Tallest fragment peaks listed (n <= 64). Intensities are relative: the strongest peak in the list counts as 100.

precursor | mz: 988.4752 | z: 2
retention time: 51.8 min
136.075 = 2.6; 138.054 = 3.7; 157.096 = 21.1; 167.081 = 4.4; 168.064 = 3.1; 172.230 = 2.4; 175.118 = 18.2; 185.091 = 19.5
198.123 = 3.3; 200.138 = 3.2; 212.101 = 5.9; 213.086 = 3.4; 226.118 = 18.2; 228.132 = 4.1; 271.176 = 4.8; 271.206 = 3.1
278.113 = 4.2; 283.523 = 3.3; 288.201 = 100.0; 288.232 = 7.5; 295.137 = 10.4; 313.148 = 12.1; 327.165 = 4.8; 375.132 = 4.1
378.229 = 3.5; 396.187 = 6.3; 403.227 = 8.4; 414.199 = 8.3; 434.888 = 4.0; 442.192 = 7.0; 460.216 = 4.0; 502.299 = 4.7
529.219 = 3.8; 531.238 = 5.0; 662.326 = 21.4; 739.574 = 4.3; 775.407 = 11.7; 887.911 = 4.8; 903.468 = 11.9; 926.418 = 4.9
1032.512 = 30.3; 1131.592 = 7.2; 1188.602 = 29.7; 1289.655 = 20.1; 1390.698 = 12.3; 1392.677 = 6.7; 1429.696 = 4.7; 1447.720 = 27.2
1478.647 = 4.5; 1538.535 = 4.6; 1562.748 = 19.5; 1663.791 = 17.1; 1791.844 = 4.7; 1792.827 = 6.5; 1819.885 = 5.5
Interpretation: SPQTN(deam)GTTGVEQIC(cam)VDIR [confident, 99%]
PTMs: deamidation on N5 and carbamidomethylation on C14
Formula: C80H134N24O32S
Theoretical neutral mass: 1974.9317 Da
Precursor error: +2.1 ppm
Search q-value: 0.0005
Neutral mass: 1974.936 Da
Annotated peaks:
| m/z | ion |
|---|---|
| 157.10 | a2 |
| 167.08 | b2-18 |
| 175.12 | y1 |
| 185.09 | b2 |
| 198.12 | internal-PQ-28 |
| 226.12 | internal-PQ |
| 271.18 | y2-17 |
| 288.20 | y2 |
| 295.14 | b3-18 |
| 313.15 | b3 |
| 327.17 | internal-PQT |
| 375.13 | internal-C(cam)VD |
| 396.19 | b4-18 |
| 403.23 | y3 |
| 414.20 | b4 |
| 442.19 | internal-PQTN(deam) |
| 502.30 | y4 |
| 529.22 | b5 |
| 662.33 | y5 |
| 775.41 | y6 |
| 887.91 | y16-17^2+ |
| 903.47 | y7 |
| 926.42 | b10-18 |
| 1032.51 | y8 |
| 1131.59 | y9 |
| 1188.60 | y10 |
| 1289.66 | y11 |
| 1390.70 | y12 |
| 1429.70 | y13-18 |
| 1447.72 | y13 |
| 1562.75 | y14 |
| 1663.79 | y15 |
| 1791.84 | y16 |

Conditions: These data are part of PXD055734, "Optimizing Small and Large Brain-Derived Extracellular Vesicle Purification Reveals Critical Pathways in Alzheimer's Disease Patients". The sample is from Homo sapiens. Sample details: material: brain-derived extracellular vesicles (prefrontal cortex, post-mortem); clinical group: Alzheimer's disease; extract: enriched-small extracellular vesicles; brain dissociation enzyme: collagenase. The sample was digested using trypsin. Fragmentation: HCD; instrument: Q Exactive.